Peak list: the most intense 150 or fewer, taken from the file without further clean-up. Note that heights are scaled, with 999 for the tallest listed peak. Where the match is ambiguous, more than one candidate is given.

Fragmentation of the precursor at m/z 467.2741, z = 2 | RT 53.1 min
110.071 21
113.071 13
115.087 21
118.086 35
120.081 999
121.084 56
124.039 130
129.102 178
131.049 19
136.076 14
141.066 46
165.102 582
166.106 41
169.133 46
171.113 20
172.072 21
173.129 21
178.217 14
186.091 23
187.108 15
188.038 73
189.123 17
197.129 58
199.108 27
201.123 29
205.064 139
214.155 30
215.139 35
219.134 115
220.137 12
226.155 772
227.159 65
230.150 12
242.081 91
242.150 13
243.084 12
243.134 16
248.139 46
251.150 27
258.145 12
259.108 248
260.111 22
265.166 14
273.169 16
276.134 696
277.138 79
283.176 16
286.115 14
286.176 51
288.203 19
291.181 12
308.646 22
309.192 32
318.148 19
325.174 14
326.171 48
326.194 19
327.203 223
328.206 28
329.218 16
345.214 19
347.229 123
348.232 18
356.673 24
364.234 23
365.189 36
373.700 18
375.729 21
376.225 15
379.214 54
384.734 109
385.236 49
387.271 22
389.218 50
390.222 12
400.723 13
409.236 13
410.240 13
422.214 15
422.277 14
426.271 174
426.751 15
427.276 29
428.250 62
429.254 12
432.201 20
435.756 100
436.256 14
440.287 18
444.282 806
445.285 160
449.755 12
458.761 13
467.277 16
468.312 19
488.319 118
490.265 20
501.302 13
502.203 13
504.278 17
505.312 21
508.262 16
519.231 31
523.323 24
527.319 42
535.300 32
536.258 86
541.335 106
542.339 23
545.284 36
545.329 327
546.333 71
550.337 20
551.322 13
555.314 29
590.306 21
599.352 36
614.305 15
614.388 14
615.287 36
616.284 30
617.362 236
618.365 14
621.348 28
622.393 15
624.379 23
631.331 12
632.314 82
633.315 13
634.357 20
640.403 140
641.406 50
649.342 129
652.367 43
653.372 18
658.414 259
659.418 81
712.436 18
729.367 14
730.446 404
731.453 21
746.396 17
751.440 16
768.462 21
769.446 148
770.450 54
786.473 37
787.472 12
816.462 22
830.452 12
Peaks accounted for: y1 at 118.086, imm. F at 120.081, imm. F 13C at 121.084, internal-TP-CO at 171.113, internal-IT-H2O at 197.129, internal-TP at 199.108, y2-H2O at 201.123, internal-QI-CO at 214.155, internal-IT at 215.139, y2 at 219.134, y2 13C at 220.137, internal-PK at 226.155, internal-PK 13C at 227.159, internal-KT at 230.150, internal-QI at 242.150, a2 at 248.139, b2-NH3 at 259.108, b2-NH3 13C at 260.111, y5^2 at 273.169, b2 at 276.134, b2 13C at 277.138, internal-TPK-H2O at 309.192, internal-TPK at 327.203, internal-TPK 13C at 328.206, y3-H2O at 329.218, y3 at 347.229, y3 13C at 348.232, y7-H2O^2 at 384.734, y7-H2O^2 13C at 385.236, b3 at 389.218, b3 13C at 390.222, y4-H2O at 426.271, y4-H2O 13C at 427.276, internal-TPKT at 428.250, internal-TPKT 13C at 429.254, internal-ITPK at 440.287, y4 at 444.282, y4 13C at 445.285, parent-NH3^2 at 458.761, parent^2 at 467.277, b4 at 490.265, y5-H2O at 527.319, y5 at 545.329, y5 13C at 546.333, y6-H2O at 640.403, y6-H2O 13C at 641.406, y6 at 658.414, y6 13C at 659.418, y7-H2O at 768.462, y7-NH3 at 769.446, y7-NH3 13C at 770.450, y7 at 786.473, y7 13C at 787.472, b7 at 816.462
Ranked matches: {"FQITPKTV": "99%"}
Mods: none; Calculated monoisotopic mass: 932.5331 Da; Intensity explained: 61%; Backbone bonds with an ion: 7 of 7; From protein: Cholesteryl ester transfer protein (CETP, P11597); Protein positions: 404-411; Organism: Homo sapiens; Precursor neutral mass: 932.534 Da

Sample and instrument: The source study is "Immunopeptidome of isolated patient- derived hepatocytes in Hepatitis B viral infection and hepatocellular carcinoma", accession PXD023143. The biological material was derived from Homo sapiens. Conditions of this sample: extract: HLA-I bound peptides (immunoprecipitation). Peptides analyzed as is, no protease digest. These are HCD spectra acquired on Orbitrap Fusion Lumos.